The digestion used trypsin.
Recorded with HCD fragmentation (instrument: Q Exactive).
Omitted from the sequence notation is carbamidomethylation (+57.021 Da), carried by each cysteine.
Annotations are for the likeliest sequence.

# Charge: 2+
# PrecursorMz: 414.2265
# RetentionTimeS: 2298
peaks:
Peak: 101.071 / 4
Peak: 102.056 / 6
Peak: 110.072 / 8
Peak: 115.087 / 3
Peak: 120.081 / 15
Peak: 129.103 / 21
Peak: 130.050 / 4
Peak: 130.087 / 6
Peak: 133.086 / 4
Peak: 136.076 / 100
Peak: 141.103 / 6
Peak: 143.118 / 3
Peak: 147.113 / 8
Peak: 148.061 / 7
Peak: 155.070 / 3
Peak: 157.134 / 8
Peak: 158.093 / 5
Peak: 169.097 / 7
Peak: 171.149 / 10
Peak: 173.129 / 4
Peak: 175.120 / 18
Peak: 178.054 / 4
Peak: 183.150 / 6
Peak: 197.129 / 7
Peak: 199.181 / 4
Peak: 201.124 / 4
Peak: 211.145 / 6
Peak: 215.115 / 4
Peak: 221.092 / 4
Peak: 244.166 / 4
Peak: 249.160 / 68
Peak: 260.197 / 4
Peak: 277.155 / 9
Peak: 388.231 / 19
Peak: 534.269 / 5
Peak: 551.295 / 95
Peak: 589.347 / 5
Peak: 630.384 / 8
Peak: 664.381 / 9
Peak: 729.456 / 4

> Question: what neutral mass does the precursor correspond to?
826.438 Da; that is (m/z − 1.00728) times 2.

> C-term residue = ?
Arginine, symbol R.

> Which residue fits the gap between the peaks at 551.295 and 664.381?
For a gap of 113.086, the match is leucine or isoleucine (L/I), with residue mass 113.084.

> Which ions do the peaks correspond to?
m/z 175.120: y1
m/z 388.231: y4
m/z 551.295: y5
m/z 664.381: y6
m/z 277.155: b2
m/z 158.093: y1-NH3
m/z 215.115: y2-NH3
m/z 534.269: y5-NH3
m/z 249.160: a2
m/z 221.092: internal-YG
m/z 136.076: Y immonium

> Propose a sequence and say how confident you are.
YIYGVGR (95%)

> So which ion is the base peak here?
m/z 136.076, ion Y immonium, the immonium ion of tyrosine.

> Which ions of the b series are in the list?
b2.

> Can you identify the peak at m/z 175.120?
The signal at m/z 175.120 is annotated y1: the last residue (R), charge 1+.